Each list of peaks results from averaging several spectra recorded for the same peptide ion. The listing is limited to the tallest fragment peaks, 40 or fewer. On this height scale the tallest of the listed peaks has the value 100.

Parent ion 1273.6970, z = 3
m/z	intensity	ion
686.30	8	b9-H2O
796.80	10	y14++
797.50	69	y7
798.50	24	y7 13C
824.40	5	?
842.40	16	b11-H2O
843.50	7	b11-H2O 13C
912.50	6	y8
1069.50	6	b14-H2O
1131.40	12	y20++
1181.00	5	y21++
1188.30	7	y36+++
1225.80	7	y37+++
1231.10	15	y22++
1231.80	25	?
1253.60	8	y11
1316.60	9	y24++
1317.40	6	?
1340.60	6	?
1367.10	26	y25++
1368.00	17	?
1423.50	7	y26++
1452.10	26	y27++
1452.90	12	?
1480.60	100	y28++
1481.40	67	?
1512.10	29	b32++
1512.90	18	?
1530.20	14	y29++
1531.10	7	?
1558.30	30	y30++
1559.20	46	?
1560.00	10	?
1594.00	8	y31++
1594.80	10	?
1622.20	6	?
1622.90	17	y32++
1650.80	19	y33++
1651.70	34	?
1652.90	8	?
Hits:
1) GSLGGFGGAGVGGITAVTVNQSLLNPLKLEVDPNIQAVR - 0.99
Formula: C168H280N48O53
Matched intensity: 64%
Protein's organism: Rattus norvegicus

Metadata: Organism of origin: Rattus norvegicus. How were the ions fragmented? By CID. Fragment tolerance: 0.5 m/z.